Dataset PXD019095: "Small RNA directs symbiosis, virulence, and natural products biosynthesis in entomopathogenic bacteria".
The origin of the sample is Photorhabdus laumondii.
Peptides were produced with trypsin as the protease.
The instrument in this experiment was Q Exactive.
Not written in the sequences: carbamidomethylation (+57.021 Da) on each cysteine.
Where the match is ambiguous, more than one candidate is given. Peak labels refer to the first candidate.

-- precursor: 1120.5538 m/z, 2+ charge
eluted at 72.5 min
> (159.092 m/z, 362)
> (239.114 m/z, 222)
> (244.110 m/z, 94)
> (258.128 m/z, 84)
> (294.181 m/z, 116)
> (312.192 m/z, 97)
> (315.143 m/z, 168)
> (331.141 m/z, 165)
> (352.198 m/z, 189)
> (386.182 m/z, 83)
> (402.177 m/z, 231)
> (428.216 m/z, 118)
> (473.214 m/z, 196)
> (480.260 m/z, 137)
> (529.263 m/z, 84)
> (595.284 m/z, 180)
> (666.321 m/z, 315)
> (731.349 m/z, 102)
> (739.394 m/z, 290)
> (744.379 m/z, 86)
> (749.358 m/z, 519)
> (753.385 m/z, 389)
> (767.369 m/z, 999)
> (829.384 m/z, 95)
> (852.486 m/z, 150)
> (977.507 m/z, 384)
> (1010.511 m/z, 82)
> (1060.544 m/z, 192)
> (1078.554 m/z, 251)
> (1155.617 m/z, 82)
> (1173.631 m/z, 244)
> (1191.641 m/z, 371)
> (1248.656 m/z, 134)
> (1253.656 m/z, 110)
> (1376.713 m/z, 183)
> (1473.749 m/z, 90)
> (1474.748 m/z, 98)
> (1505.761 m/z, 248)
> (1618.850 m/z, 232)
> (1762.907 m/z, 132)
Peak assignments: y14 = 1473.75, b2 = 239.11, b3 = 352.20, b4 = 480.26, b5 = 595.28, b6 = 666.32, b7 = 767.37, b9 = 977.51, b10 = 1078.55, b11 = 1191.64, b12 = 1248.66, b13 = 1376.71, b14 = 1505.76, b14++ = 753.39, b15 = 1618.85, b17 = 1762.91, b19++ = 1010.51, b7-H2O = 749.36, b10-H2O = 1060.54, b11-H2O = 1173.63, b14-H2O++ = 744.38, int GW = 244.11, int WA = 258.13, int TPL-H2O = 294.18, int TPL = 312.19, int GWA = 315.14, int SGW = 331.14, int GWAA = 386.18, int SGWA = 402.18, int LQDA = 428.22, imm W = 159.09, y14 M+1 = 1474.75
Candidates:
#1 THLQDATPLTLGQEISGWAAM 99%
Mods: none
Precursor error: -0.6 ppm
Backbone bonds with an ion: 15 of 20
Specificity: one end was not made by the enzyme